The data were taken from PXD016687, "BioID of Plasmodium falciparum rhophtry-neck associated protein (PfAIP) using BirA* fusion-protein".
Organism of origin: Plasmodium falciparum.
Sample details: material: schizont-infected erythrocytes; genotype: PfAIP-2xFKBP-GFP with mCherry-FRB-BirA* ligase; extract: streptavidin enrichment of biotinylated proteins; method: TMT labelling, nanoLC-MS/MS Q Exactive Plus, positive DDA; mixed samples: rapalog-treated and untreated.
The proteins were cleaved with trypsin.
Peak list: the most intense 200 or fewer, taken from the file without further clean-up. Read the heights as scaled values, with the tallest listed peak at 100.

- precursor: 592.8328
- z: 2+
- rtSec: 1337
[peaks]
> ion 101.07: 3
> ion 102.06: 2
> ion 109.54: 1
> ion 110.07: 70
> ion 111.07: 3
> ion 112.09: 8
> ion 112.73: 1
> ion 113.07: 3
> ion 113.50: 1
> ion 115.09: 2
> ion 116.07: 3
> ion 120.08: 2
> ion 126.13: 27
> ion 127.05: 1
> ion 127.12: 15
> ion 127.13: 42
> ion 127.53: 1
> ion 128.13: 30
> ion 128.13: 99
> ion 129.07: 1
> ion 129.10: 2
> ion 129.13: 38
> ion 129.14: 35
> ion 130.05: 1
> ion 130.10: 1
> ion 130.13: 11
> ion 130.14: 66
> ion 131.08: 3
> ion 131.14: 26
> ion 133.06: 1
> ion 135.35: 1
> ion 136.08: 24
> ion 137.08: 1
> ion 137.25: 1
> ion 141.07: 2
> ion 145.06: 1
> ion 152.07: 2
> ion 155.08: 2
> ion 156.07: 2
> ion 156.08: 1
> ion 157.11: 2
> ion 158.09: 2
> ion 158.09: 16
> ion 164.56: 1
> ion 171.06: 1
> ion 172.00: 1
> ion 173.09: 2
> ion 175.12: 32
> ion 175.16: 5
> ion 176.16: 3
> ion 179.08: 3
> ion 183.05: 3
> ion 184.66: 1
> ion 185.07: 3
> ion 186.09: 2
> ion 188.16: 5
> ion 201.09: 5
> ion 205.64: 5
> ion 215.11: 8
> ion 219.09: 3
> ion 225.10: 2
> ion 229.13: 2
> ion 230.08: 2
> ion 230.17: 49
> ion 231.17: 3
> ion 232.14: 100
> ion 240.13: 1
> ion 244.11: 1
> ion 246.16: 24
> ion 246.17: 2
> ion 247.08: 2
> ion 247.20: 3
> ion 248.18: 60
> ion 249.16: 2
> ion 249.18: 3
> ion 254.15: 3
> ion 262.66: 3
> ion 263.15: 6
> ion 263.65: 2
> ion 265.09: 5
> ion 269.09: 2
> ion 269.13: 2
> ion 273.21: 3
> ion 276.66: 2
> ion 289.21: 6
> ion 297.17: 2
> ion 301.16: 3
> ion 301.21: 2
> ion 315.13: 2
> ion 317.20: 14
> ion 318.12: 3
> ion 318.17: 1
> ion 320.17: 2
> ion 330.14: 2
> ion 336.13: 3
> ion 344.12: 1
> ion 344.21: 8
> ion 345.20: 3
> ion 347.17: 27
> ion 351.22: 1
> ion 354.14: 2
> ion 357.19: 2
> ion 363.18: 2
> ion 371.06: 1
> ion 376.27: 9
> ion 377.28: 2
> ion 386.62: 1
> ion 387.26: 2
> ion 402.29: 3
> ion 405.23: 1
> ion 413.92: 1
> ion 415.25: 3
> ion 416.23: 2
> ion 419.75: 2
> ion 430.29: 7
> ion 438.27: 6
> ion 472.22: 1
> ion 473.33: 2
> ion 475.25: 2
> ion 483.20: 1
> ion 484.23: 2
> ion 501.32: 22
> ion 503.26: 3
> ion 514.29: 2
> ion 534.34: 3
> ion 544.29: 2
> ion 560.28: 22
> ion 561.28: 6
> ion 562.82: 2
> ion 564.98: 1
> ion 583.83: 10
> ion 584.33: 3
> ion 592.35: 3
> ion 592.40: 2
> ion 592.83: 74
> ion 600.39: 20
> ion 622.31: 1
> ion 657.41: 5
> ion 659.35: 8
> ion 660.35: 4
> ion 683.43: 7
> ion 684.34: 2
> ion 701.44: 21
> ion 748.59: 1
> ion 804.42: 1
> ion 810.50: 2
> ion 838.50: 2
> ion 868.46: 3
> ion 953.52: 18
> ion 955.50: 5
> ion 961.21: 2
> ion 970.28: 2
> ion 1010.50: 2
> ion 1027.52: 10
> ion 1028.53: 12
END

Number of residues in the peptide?
9 residues.

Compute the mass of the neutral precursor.
1183.651 Da. Working: subtract the proton mass 1.00728 from the m/z, then multiply by 2.

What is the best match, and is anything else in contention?
[TMT6plex]-SIAVTHDGR, very strong, 99%

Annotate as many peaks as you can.
175.12 [y1+] | 232.14 [y2+] | 347.17 [y3+] | 484.23 [y4+] | 684.34 [y6+] | 868.46 [y8+] | 317.20 [b1+] | 430.29 [b2+] | 501.32 [b3+] | 600.39 [b4+] | 701.44 [b5+] | 838.50 [b6+] | 419.75 [b6++] | 953.52 [b7+] | 157.11 [y1-H2O+] | 158.09 [y1-NH3+] | 215.11 [y2-NH3+] | 330.14 [y3-NH3+] | 683.43 [b5-H2O+] | 289.21 [a1+] | 402.29 [a2+] | 473.33 [a3+] | 810.50 [a6+] | 583.83 [precursor-H2O++] | 592.83 [precursor++] | 336.13 [internal-THD-H2O] | 354.14 [internal-THD] | 110.07 [immonium H] | 112.09 [immonium R-NH3] | 230.17 [intact tag] | 126.13 [tag reporter] | 127.12 [tag reporter] | 127.13 [tag reporter] | 128.13 [tag reporter] | 128.13 [tag reporter] | 129.13 [tag reporter] | 129.14 [tag reporter] | 130.13 [tag reporter] | 130.14 [tag reporter] | 131.14 [tag reporter] | 111.07 [immonium H iso1] | 231.17 [intact tag iso1] | 584.33 [precursor-H2O++ iso1]

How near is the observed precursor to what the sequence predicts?
theoretical_mz=592.8329; error=-0.1 ppm.

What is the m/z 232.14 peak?
The identity of the m/z 232.14 peak is y2+: the last 2 residues (GR), charge 1+.

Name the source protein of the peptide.
40S ribosomal protein S4 (PF3D7_1105400, Q8IIU8), residues 137 to 145.

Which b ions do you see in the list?
b1, b2, b3, b4, b5, b6 and b7.